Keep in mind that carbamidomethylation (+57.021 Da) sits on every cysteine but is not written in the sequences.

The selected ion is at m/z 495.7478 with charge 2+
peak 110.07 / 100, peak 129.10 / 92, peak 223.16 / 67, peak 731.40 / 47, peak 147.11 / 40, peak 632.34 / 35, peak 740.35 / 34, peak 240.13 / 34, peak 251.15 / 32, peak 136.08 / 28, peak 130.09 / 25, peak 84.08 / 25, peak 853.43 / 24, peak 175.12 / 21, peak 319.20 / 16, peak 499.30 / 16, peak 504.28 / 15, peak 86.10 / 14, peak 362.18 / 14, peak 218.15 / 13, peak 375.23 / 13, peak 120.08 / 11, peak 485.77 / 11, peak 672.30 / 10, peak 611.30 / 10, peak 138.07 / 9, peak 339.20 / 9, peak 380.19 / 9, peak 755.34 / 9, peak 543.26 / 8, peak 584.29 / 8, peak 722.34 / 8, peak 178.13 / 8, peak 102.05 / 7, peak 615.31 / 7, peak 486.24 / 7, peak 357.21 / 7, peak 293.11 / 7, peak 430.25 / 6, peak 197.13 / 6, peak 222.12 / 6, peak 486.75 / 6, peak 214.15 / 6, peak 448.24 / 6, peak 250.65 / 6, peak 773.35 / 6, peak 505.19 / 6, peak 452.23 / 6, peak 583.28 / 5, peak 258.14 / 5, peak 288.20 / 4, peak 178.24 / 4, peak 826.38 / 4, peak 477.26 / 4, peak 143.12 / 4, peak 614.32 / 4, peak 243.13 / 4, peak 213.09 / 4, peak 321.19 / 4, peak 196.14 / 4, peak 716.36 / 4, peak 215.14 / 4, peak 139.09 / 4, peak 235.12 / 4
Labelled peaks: 147.11: y1 +K, 218.15: y2 +A, 319.20: y3 +T, 448.24: y4 +E, 611.30: y5 +Y, 740.35: y6 +E, 853.43: y7 +I, 251.15: b2 +HI, 380.19: b3 +E, 543.26: b4 +Y, 672.30: b5 +E, 773.35: b6 +T, 129.10: y1-H2O, 130.09: y1-NH3, 722.34: y6-H2O, 362.18: b3-H2O, 755.34: b6-H2O, 826.38: b7-H2O, 223.16: a2, 486.75: parent-H2O++, 215.14: internal-IE-CO, 243.13: internal-IE, 293.11: internal-EY, 84.08: imm K-NH3, 86.10: imm L/I, 102.05: imm E, 110.07: imm H, 136.08: imm Y
Candidate: HIEYETAK
P(correct): 0.99
Chemical formula: C44H67N11O15
Precursor mass error: -0.8 ppm
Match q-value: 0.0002
Protein match: Elongation factor Tu (tuf, A0A2A6EK37)
Protein's organism: Prevotella intermedia
Neutral mass: 989.481 Da
Peptide ends: one end was not made by the enzyme

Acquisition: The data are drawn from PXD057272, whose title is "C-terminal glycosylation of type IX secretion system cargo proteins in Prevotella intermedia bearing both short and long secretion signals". The sample is from Prevotella intermedia ATCC 25611 = DSM 20706. Experimental condition: strain: ATCC 25611; medium: brain-heart infusion and tryptic soy broth with hemin, vitamin K and cysteine; time: 24 h growth. Proteins were digested with trypsin. What were the spectra measured on? Orbitrap Fusion Lumos.